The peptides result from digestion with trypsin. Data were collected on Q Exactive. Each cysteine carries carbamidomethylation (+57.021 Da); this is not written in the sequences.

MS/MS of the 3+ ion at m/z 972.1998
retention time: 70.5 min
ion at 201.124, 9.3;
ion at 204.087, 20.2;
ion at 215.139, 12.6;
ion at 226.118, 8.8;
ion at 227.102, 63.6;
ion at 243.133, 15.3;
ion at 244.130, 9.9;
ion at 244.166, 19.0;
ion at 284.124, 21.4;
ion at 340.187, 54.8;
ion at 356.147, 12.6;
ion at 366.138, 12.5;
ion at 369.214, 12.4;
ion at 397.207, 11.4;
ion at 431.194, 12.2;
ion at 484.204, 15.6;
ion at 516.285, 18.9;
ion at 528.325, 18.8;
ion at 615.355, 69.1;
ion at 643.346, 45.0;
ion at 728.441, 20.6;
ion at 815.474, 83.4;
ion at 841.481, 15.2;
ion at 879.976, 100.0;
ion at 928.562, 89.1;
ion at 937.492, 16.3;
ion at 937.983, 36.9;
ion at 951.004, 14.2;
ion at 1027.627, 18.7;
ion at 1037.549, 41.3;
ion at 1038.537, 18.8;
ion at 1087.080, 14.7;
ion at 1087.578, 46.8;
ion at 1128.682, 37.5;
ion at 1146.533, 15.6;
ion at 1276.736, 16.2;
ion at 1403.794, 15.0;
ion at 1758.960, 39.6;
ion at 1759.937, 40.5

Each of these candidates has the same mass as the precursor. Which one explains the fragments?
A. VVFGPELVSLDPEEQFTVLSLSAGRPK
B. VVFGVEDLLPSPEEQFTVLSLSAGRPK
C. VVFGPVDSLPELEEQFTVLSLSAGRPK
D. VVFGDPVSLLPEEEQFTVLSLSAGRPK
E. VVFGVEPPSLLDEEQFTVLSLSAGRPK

Final answer: A, VVFGPELVSLDPEEQFTVLSLSAGRPK.

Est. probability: 0.99
Matched peaks:
201.12: int(SL)
215.14: int(EL-CO)
227.10: int(PE)
243.13: int(EL)
244.17: y2
284.12: int(GPE)
340.19: int(PEL)
356.15: int(PEE)
397.21: int(GPEL)
431.19: int(FGPE)
484.20: int(PEEQ)
528.33: y5
615.36: y6
728.44: y7
815.47: y8
841.48: b8
879.98: y16^2
928.56: y9
937.49: y17^2
1027.63: y10
1037.55: y19^2
1087.08: y20^2
1128.68: y11
1403.79: y13
1758.96: y16